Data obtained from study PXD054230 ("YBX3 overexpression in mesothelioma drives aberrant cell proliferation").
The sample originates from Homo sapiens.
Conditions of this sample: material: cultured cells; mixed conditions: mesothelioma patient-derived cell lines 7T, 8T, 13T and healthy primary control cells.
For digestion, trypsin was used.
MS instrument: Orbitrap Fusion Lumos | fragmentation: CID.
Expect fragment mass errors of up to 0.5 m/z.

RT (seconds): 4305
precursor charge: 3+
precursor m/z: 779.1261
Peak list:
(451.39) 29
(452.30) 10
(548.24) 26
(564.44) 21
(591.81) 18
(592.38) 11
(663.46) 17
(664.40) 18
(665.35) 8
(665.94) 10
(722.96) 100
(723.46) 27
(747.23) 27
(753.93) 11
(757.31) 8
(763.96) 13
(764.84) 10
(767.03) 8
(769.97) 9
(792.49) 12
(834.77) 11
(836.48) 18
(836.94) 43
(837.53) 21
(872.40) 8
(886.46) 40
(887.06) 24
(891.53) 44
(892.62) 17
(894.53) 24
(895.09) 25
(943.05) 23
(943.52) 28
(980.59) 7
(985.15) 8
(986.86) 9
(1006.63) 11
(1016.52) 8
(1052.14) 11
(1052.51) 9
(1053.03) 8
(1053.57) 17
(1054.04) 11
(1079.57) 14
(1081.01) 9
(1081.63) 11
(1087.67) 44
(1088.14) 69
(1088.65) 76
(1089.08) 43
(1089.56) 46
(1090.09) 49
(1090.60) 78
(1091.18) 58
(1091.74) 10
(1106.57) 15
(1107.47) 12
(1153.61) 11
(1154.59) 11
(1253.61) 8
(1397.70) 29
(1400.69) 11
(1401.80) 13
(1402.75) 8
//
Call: [TMTpro]-AGDTTK[TMTpro]FDVEVLK[TMTpro], 99%
Modified residues: a TMTpro tag on the N-terminus, a TMTpro tag on K6 and a TMTpro tag on K13 | Chemical formula: C87[13C]21H178N18[15N]6O31 | Theoretical neutral mass: 2334.3616 Da | Precursor error: -2.2 ppm | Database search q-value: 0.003 | From protein: Inverted formin-2 (INF2, Q27J81) | Precursor neutral mass: 2334.356 Da | Stretches of unproven order: G2-D3, T4-K6
Interpreted peaks:
- y1+, 451.39
- y1+ isotope, 452.30
- b3+, 548.24
- y2+, 564.44
- b6++, 591.81
- y3+, 663.46
- b8++, 722.96
- y4+, 792.49
- b10++, 836.94
- b11++, 886.46
- y5+, 891.53
- y5+ isotope, 892.62
- y10++, 894.53
- b12++ or y11-H2O++, 943.05
- y12++, 980.59
- y6+, 1006.63
- y7+, 1153.61